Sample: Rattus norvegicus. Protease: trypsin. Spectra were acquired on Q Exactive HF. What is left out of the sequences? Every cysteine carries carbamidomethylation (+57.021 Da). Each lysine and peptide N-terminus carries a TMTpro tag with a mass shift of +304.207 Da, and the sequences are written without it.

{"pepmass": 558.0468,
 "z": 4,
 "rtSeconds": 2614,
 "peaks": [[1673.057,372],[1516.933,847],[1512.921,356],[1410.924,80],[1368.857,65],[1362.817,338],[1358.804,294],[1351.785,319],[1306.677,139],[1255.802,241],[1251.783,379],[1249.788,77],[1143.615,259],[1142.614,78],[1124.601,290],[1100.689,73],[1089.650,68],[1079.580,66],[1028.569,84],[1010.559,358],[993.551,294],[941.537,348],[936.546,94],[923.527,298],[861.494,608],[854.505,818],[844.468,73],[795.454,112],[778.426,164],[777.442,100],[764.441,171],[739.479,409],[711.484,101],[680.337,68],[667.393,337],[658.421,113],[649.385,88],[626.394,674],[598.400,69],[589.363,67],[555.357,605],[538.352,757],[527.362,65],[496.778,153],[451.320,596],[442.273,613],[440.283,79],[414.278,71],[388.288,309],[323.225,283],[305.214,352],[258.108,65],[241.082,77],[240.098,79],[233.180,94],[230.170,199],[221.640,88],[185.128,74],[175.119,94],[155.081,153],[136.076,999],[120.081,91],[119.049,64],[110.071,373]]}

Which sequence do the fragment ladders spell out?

The neutral mass calculated from the precursor m/z 558.0468 and charge 4+ is 2228.158 Da.

Starting from water plus a proton (19.018), the y series reads from the C-terminus:
y1 451.320: +432.302 = K(+304.21)
y2 538.352: +87.032 = S
y3 667.393: +129.041 = E
y4 795.454: +128.061 = Q
From the last y ion to the intact peptide (MH+): 1433.71 = a gap of unknown composition

Beginning at a proton (1.007), read the b ions from the N-terminus:
b1 442.273: +441.266 = H with the terminal +304.21
b2 555.357: +113.084 = L/I
b3 626.394: +71.037 = A
b4 739.479: +113.085 = L/I
b5 854.505: +115.026 = D
b6 941.537: +87.032 = S
b7 1028.569: +87.032 = S
b8 1142.614: +114.045 = N

Between the cleavages of b 1142.614 and y 795.454, by the precursor mass: 292.10 = a gap consistent with E + Y

What the steps support is HLALDSSN<292.10>QESK; they leave the rest open. L is written for L/I.

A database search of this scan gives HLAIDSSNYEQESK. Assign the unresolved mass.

YE weighs 292.106, for the gap of 292.10.
Its calculated mass is 2228.157 Da, and the precursor gives 2228.158.

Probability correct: 0.99
Annotated peaks:
110.071	H immonium
136.076	Y immonium
185.128	int. LA
221.640	b1^2
240.098	int. EQ-H2O
258.108	int. EQ
305.214	whole tag
414.278	a1
442.273	b1
451.320	y1
527.362	a2
538.352	y2
555.357	b2
598.400	a3
626.394	b3
649.385	y3-H2O
667.393	y3
711.484	a4
739.479	b4
777.442	y4-H2O
778.426	y4-NH3
795.454	y4
854.505	b5
923.527	b6-H2O
941.537	b6
1010.559	b7-H2O
1028.569	b7
1124.601	b8-H2O
1142.614	b8